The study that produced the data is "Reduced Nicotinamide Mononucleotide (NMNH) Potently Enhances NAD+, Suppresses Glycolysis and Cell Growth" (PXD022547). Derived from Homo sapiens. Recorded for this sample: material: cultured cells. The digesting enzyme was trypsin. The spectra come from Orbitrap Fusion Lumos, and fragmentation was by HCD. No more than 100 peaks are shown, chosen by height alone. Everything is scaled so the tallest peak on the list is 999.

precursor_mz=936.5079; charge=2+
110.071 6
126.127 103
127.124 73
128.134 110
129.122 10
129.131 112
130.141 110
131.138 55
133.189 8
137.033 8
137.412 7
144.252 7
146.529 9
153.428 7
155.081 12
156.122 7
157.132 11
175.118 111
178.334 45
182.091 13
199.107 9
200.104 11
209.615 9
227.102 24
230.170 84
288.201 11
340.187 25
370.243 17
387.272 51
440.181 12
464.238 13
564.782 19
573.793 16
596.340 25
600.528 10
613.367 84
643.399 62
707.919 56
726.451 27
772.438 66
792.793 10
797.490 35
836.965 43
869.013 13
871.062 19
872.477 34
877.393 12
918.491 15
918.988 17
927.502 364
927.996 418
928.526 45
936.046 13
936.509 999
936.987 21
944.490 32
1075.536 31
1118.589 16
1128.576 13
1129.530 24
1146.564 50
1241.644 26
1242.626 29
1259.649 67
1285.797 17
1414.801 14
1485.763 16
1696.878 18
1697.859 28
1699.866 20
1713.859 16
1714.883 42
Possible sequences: {"QAEEEK[TMT6plex]MALPELVR": "almost certain, 99%"}
Modifications: a TMT 6/10/11-plex tag on K6
Chemical formula: C78[13C]4H139N20[15N]O26S
Mass error: -0.7 ppm
Explained intensity: 89%
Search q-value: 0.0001
Residues whose order the peaks leave open: P10-E11, L12-V13
Fragment matches:
126.127 reporter ion
127.124 reporter ion
128.134 reporter ion
129.131 reporter ion
130.141 reporter ion
131.138 reporter ion
175.118 y1+
182.091 b2-H2O+
199.107 internal-PE-CO
200.104 b2+
227.102 internal-PE
230.170 intact tag
340.187 internal-LPE
370.243 y3-NH3+
387.272 y3+
440.181 b4-H2O+
564.782 b8-H2O++
573.793 b8++
596.340 y5-NH3+
613.367 y5+
643.399 y9++
707.919 y10++
726.451 y6+
772.438 y11++
797.490 y7+
836.965 y12++
872.477 y13++
927.502 precursor-H2O++
927.996 precursor-H2O++ 13C
928.526 y8+
936.509 precursor++
944.490 b6+
1075.536 b7+
1128.576 b8-H2O+
1129.530 b8-NH3+
1146.564 b8+
1241.644 b9-H2O+
1242.626 b9-NH3+
1259.649 b9+
1285.797 y9+
1485.763 b11+